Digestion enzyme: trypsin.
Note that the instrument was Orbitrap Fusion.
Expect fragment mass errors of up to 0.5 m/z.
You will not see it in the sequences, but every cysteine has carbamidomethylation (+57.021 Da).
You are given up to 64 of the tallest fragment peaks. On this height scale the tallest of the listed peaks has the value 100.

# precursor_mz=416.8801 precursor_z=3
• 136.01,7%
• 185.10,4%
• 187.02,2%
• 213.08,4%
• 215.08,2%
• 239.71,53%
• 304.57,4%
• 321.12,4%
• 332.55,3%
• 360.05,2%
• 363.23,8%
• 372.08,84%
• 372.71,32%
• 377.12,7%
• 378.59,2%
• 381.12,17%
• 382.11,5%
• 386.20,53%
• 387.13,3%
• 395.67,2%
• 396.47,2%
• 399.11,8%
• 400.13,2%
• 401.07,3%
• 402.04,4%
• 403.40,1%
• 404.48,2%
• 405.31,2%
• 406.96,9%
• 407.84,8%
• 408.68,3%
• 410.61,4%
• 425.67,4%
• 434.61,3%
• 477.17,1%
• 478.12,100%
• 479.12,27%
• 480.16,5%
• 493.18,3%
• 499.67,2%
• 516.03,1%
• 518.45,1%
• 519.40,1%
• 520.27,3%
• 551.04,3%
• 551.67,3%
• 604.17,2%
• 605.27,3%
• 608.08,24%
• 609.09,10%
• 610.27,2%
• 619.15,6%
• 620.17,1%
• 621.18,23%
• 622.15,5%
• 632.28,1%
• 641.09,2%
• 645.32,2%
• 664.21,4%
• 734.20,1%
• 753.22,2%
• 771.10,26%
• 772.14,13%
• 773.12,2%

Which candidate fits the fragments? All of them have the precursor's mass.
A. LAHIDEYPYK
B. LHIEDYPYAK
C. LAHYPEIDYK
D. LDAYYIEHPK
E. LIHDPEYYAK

B. Count of matched b and y ions: 4 for A, 15 for B, 4 for C, 2 for D and 6 for E.

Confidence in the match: firm
Peaks accounted for:
136.01: Y immonium
239.71: y4 2+
304.57: b5 2+
321.12: y5 2+
378.59: y6 2+
381.12: y3
382.11: y3 iso1
386.20: b6 2+
478.12: y4
479.12: y4 iso1
493.18: b4
499.67: y8 2+
551.67: b9 2+
608.08: b5
609.09: b5 iso1
753.22: b6-H2O
771.10: b6
772.14: b6 iso1